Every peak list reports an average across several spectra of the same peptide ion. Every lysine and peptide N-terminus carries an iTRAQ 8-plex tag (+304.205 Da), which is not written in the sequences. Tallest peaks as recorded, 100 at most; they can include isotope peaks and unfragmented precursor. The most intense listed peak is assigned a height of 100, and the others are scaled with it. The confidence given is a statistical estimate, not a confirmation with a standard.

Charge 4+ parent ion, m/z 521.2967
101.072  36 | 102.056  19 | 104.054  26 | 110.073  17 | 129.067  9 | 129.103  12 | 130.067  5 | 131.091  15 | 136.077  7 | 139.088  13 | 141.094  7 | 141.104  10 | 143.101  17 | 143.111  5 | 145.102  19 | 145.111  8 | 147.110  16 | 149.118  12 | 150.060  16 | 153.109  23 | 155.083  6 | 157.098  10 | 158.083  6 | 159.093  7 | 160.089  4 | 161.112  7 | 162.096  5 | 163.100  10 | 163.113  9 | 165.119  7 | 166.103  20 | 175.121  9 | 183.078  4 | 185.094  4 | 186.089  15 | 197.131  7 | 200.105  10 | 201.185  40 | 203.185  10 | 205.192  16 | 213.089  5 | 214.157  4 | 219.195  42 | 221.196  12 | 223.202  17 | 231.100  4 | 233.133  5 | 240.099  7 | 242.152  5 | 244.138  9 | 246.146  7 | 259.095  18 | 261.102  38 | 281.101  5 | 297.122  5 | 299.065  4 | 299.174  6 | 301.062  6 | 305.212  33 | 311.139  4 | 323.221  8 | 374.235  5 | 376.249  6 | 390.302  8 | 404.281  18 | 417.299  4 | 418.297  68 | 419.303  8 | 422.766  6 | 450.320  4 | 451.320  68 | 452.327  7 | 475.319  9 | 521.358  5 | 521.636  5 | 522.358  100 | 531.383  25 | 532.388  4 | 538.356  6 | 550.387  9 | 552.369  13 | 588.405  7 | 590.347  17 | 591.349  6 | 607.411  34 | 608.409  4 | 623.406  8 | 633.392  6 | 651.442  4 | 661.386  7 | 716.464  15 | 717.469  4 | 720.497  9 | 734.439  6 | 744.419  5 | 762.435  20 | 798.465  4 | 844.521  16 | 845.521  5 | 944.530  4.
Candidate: VADATEAQIQQATK [99%]
Chemical formula: C75[13C]14H152N24[15N]2O30
Calculated mass: 2081.1578 Da
Intensity explained: 21%
Protein: Cytochrome bd-I ubiquinol oxidase subunit 1 (cydA, P0ABJ9)
Protein positions: 364-377
Protein's organism: Escherichia coli
Annotation: 101.07 Q immonium, 102.06 E immonium, 305.21 whole tag, 404.28 b1, 451.32 y1, 452.33 y1 iso1, 475.32 b2, 552.37 y2, 590.35 b3, 591.35 b3 iso1, 623.41 y3, 633.39 a4, 661.39 b4, 734.44 y4-NH3, 744.42 b5-H2O, 762.44 b5

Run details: Derived from Escherichia coli. Frag. method: HCD.